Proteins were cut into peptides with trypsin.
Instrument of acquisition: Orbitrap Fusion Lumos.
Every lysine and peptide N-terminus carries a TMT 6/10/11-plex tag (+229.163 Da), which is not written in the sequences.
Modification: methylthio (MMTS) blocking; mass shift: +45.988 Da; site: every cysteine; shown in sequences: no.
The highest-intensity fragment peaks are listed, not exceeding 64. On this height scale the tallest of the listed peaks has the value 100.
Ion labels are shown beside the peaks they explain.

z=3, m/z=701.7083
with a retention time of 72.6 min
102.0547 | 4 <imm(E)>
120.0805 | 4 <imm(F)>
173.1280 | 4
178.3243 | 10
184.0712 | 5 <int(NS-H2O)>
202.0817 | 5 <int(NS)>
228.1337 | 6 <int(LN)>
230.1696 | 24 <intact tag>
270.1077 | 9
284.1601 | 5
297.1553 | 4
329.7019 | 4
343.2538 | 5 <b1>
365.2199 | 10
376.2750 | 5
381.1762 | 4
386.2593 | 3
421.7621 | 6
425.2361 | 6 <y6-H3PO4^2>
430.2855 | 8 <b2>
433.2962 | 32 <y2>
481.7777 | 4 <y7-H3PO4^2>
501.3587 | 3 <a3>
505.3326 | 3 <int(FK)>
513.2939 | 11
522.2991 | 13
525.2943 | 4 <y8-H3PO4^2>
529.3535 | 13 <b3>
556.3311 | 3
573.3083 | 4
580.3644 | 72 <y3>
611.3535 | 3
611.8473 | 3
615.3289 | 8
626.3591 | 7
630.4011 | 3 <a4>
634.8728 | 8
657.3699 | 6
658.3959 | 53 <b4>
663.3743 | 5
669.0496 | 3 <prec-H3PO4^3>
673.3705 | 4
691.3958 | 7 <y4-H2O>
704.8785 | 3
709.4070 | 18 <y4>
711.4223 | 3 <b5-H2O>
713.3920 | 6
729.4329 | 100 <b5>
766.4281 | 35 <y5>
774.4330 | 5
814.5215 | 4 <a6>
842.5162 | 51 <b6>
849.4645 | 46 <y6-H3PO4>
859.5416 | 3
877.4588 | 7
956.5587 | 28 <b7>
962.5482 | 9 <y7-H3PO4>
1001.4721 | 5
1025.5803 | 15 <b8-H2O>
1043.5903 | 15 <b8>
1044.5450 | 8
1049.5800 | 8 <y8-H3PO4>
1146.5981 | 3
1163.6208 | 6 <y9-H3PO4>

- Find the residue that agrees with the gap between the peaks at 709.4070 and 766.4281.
  That is a gap of 57.0211, so it matches glycine (G) (residue mass 57.0215).

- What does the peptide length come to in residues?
  Peptide length = 15 residues.

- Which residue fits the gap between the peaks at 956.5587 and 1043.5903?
  Taking the difference yields 87.0316, in agreement with serine (S), residue mass 87.0320.

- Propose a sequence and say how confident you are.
  LSVEALNSLT(+79.97)GEFKG
Reliability: high, 99%